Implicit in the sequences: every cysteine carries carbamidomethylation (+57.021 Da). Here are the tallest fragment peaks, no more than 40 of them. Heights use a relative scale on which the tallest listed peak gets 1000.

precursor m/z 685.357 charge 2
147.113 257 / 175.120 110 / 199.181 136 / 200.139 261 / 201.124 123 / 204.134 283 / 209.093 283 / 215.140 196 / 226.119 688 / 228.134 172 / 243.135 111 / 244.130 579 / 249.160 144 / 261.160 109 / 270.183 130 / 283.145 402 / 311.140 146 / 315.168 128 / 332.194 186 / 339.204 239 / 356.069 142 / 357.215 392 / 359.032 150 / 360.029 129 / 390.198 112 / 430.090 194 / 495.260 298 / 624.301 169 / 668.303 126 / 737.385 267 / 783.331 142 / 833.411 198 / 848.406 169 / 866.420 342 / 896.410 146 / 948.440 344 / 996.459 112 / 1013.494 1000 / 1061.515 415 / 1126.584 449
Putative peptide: DKIFELEYQGK (99%)
Elemental formula: C63H96N14O20 | Calculated monoisotopic mass: 1368.6925 Da | Matched intensity: 60%
What each peak is: 147.113 y1; 204.134 y2; 332.194 y3; 495.260 y4; 624.301 y5; 737.385 y6; 866.420 y7; 1013.494 y8; 1126.584 y9; 244.130 b2; 357.215 b3; 315.168 y3-NH3; 848.406 y7-H2O; 996.459 y8-NH3; 226.119 b2-H2O; 339.204 b3-H2O; 215.140 internal EL-CO; 243.135 internal EL; 261.160 internal IF

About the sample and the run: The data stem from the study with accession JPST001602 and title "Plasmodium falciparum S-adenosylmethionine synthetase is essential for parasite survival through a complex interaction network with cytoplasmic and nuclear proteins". The digest was prepared with trypsin. Fragmentation was carried out by HCD.